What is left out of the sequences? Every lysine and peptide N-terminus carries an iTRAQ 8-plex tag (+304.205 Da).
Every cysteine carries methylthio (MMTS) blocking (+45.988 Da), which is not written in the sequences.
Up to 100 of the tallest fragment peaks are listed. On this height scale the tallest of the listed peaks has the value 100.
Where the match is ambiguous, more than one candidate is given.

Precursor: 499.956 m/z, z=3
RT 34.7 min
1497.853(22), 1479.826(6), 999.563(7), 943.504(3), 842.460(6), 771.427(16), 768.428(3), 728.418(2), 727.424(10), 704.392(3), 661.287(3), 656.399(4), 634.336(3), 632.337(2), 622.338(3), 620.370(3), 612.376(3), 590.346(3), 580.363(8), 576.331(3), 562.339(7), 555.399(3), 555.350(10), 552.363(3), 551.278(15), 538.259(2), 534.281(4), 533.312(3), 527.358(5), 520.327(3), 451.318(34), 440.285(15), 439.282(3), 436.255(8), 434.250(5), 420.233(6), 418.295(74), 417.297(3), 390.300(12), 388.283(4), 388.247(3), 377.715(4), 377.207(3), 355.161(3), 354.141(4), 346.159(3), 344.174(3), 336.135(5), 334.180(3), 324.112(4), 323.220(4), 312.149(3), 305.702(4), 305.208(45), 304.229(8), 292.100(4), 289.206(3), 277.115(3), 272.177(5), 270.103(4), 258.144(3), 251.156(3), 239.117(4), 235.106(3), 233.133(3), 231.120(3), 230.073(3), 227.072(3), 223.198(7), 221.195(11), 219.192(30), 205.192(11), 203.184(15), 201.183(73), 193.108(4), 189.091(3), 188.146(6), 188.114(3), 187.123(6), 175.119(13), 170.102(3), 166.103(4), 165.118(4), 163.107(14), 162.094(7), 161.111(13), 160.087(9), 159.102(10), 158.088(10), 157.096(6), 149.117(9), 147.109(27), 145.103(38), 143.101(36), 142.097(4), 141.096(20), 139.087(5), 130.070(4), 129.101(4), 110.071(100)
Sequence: IHTDFEK (prob. 99%)
Formula: C54[13C]14H108N16[15N]2O19; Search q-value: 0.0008; From protein: Obg-like ATPase 1 (OLA1, Q9NTK5); Protein positions: 334-340; Taxon: Homo sapiens; Order taken from the database: none
Marked peaks: 110.071 = imm H; 354.141 = internal HTD; 377.207 = b4-H2O++; 390.300 = a1; 418.295 = b1; 451.318 = y1; 527.358 = a2; 555.350 = b2; 562.339 = y2-H2O; 580.363 = y2; 656.399 = b3; 727.424 = y3; 771.427 = b4; 842.460 = y4; 943.504 = y5; 1497.853 = parent

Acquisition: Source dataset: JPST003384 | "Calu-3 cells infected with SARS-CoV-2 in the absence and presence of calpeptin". Organism(s): Homo sapiens. Experimental condition: strain: Calu-3; material: cells. The proteins were cleaved with trypsin. Acquisition was done on TripleTOF 5600.